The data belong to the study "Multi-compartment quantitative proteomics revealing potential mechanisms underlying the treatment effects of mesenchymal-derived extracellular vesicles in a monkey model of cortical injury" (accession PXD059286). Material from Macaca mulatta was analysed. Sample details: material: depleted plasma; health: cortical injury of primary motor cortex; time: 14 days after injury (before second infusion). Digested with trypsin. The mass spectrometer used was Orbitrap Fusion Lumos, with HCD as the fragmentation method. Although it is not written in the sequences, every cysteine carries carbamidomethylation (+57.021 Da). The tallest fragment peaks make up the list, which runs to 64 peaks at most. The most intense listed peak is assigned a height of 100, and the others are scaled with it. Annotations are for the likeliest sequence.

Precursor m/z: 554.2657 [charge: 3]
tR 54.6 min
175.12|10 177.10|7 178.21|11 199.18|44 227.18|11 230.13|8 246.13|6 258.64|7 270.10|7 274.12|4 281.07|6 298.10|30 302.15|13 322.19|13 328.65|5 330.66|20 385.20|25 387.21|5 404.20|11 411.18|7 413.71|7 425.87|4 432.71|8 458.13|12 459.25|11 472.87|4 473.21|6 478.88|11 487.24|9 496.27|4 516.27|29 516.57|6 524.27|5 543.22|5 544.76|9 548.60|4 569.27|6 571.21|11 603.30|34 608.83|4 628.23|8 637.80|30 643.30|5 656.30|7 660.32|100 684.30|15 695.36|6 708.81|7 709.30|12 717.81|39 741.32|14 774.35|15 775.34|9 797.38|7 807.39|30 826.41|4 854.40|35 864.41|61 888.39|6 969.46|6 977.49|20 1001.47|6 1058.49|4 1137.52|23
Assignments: y1 175.12 | a2 199.18 | b2 227.18 | y3²⁺ 230.13 | internal LC-CO 246.13 | y4²⁺ 258.64 | internal CH-CO 270.10 | internal LC 274.12 | internal CH 298.10 | y5²⁺ 302.15 | y2 322.19 | y6²⁺ 330.66 | b3 387.21 | y7²⁺ 404.20 | internal LCH 411.18 | y8²⁺ 432.71 | internal CHC 458.13 | y3 459.25 | y12³⁺ 478.88 | a4 496.27 | y4 516.27 | y13³⁺ 516.57 | b4 524.27 | y10²⁺ 569.27 | internal LCHC 571.21 | y5 603.30 | y11²⁺ 637.80 | y6-NH3 643.30 | a5 656.30 | y6 660.32 | b5 684.30 | y12-H2O²⁺ 708.81 | y12-NH3²⁺ 709.30 | y12²⁺ 717.81 | y13²⁺ 774.35 | b6 797.38 | y7 807.39 | a7 826.41 | b7 854.40 | y8 864.41 | y9 977.49 | b8 1001.47 | b9 1058.49 | y10 1137.52
Top hit: LLCHCLGFGSGHFR [0.99]
Modifications: only the fixed ones | Molecular formula: C73H109N23O18S2 | Calculated monoisotopic mass: 1659.7762 Da | Precursor error: -0.6 ppm | Bond coverage: 13 of 13 | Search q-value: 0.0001 | Measured neutral mass: 1659.775 Da | Stretches of unproven order: none